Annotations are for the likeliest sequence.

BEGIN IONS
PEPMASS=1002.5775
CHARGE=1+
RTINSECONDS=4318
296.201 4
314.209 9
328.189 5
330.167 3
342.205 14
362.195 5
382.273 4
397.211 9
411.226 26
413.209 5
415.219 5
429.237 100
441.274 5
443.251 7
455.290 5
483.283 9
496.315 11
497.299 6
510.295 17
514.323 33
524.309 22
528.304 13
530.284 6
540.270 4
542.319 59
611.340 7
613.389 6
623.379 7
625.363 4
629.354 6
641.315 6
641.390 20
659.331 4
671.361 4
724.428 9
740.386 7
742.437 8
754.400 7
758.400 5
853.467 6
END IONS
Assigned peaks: 362.195 (y3 +TEI), 314.209 (b3 +SLI), 429.237 (b4 +D), 542.319 (b5 +I), 641.390 (b6 +V), 742.437 (b7 +T), 443.251 (y4-H2O), 671.361 (y6-H2O), 411.226 (b4-H2O), 524.309 (b5-H2O), 623.379 (b6-H2O), 724.428 (b7-H2O), 853.467 (b8-H2O), 514.323 (a5), 613.389 (a6), 328.189 (int. DIV), 330.167 (int. VTE), 342.205 (int. LID), 441.274 (int. IDIV), 455.290 (int. LIDI)
Best candidate: SLIDIVTEI
Match confidence: 99%
Next best: none
PTMs: none
Molecular formula: C45H79N9O16
Calculated monoisotopic mass: 1001.5645 Da
Error: +5.7 ppm
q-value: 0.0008
Observed mass: 1001.570 Da
Order not fixed by the main ion series: S1-I3, E8-I9

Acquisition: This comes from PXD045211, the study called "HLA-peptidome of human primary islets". Biological source: Homo sapiens. Sample details: material: pancreatic islets; clinical group: non-diabetic donor; treatment: none (untreated); extract: HLA class I-bound peptides (W6/32 immunoprecipitation). The peptides were not produced by a protease digestion step. Run on timsTOF SCP.